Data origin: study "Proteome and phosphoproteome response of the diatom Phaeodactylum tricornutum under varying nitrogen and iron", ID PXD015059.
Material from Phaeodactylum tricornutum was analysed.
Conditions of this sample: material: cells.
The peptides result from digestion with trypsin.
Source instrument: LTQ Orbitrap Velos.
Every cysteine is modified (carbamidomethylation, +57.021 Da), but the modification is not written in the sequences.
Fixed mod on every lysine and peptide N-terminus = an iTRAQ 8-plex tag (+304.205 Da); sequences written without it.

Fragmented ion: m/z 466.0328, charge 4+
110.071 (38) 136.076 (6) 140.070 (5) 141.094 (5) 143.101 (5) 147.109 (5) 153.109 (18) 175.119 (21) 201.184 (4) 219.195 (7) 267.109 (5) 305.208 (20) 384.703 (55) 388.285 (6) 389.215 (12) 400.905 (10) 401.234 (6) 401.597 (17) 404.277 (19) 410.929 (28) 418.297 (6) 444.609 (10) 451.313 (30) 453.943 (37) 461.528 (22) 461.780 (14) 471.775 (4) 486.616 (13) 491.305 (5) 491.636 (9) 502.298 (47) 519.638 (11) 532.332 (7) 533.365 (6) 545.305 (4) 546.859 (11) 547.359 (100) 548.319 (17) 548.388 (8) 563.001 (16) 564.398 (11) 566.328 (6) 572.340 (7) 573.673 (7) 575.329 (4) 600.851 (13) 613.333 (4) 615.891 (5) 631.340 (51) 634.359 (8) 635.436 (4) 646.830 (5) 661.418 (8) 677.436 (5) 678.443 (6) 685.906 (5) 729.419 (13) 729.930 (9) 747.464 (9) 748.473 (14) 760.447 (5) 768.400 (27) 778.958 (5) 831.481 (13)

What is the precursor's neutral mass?
That works out to 1860.102 Da: (m/z − 1.00728) × 4.

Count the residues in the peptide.
11 residues.

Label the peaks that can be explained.
| m/z | ion |
|---|---|
| 547.359 | b5(2+) |
| 384.703 | y6(2+) |
| 631.340 | y5 |
| 502.298 | y4 |
| 110.071 | imm(H) |
| 453.943 | b7(3+) |
| 410.929 | b6(3+) |
| 768.400 | y6 |
| 461.528 | precursor-18(4+) |
| 175.119 | y1 |
| 404.277 | b1 |
| 563.001 | b10(3+) |
| 461.780 | precursor-17(4+) |
| 600.851 | y7(2+) |
| 729.419 | y10(2+) |
| 486.616 | y10(3+) |
| 389.215 | y3 |
| 400.905 | y7(3+) |
| 491.636 | b8(3+) |
| 661.418 | b4 |
| 491.305 | b2 |
| 685.906 | y9(2+) |
| 267.109 | int HE |
| 615.891 | b6(2+) |
| 613.333 | y5-18 |

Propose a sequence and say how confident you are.
VSGLKHELVDR
Estimated probability: 99%
Could also be: none close

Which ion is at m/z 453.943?
m/z 453.943 corresponds to b7(3+), i.e. the first 7 residues (VSGLKHE), charge 3+.

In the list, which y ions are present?
y1, y3, y4, y5, y6, y7, y9 and y10.